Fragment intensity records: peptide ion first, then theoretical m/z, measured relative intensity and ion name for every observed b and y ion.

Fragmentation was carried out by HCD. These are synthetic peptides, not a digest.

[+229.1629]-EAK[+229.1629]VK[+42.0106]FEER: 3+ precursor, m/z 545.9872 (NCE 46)
175.12	100	y1
304.16	66	y2
359.21	24	b1
394.26	21	b3++
430.25	10	b2
433.20	4	y3
443.79	15	b4++
528.84	22	b5++
580.27	7	y4
602.38	6	b6++
603.86	1	y7++
639.37	4	y8++
666.90	3	b7++
750.38	7	y5
787.51	2	b3
849.45	5	y6
886.58	1	b4

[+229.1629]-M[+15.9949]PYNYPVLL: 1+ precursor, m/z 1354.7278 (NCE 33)
245.19	9	y2
377.21	100	b1
441.31	34	y4
474.26	6	b2
604.37	13	y5
637.32	18	b3
751.36	69	b4
914.43	51	b5
978.53	15	y8
1011.48	3	b6
1110.55	10	b7
1223.63	6	b8

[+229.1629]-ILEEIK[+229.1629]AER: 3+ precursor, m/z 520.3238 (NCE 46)
175.12	100	y1
304.16	6	y2
343.25	47	b1
366.73	2	y4++
375.20	11	y3
423.27	5	y5++
456.34	32	b2
487.80	7	y6++
552.32	4	y7++
585.38	40	b3
592.89	13	b6++
608.86	12	y8++
714.42	47	b4
732.46	5	y4
827.51	11	b5
845.54	10	y5
974.58	4	y6
1103.63	8	y7
1216.71	9	y8

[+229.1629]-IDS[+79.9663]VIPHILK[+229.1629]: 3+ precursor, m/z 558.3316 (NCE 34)
343.25	6	b1
370.26	33	y4++
376.28	35	y1
418.78	100	y5++
458.28	14	b2
475.32	6	y6++
489.36	99	y2
536.28	17	b7++
592.82	4	b8++
602.44	85	y3
836.56	17	y5
837.43	35	b5

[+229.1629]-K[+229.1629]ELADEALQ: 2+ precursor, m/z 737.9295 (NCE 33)
147.08	19	y1
260.16	10	y2
450.80	5	b4++
508.31	44	b5++
572.83	51	b6++
587.43	2	b1
608.35	100	b7++
664.89	48	b8++
716.47	2	b2
829.55	2	b3
900.59	2	b4
1015.62	4	b5
1144.66	5	b6
1215.70	8	b7
1328.78	3	b8